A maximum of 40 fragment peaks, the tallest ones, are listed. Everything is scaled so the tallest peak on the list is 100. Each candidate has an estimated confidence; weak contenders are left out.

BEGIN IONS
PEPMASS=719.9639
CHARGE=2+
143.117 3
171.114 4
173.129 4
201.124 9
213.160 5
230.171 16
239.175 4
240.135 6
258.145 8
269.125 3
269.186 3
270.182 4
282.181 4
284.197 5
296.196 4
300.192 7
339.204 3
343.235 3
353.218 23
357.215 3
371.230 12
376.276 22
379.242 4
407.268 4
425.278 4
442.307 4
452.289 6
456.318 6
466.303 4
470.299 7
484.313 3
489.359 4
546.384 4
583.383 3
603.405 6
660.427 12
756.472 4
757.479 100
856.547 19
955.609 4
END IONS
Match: LGLSLVVPGGGIK(+229.16)
How sure: 99%
Formula: C64[13C]4H120N15[15N]O17; Intensity explained: 87%; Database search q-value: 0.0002; Taxon: Mus musculus; Observed mass: 1437.913 Da; Stretches of unproven order: L1-G2
Marked peaks: y1+ +K(+229.16) = 376.276; y2+ +I = 489.359; y3+ +G = 546.384; y4+ +G = 603.405; y5+ +G = 660.427; y6+ +P = 757.479; y6++ = 379.242; y7+ +V = 856.547; y8+ +V = 955.609; b2+ +LG = 171.114; b3+ +L = 284.197; b4+ +S = 371.230; b5+ +L = 484.313; b6+ +V = 583.383; b4-H2O+ = 353.218; b5-H2O+ = 466.303; a2+ = 143.117; a4+ = 343.235; a5+ = 456.318; int(LS-CO) = 173.129; int(LS) = 201.124; int(LV) = 213.160; int(GLS-H2O) = 240.135; int(GLS) = 258.145; int(PGGG) = 269.125; int(SLV-H2O) = 282.181; int(VVP) = 296.196; int(SLV) = 300.192; cleaved tag = 230.171

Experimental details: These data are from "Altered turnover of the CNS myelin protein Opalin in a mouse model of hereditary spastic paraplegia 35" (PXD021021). The sample is from Mus musculus. Experimental condition: material: brain myelin; mixed conditions: wild type and FA2H knockout at 6, 13 and 17 months. Digested with trypsin. Data acquired on LTQ Orbitrap Velos. These are deconvoluted peaks, so an ion of higher charge, the precursor included, can appear at its 1+ m/z.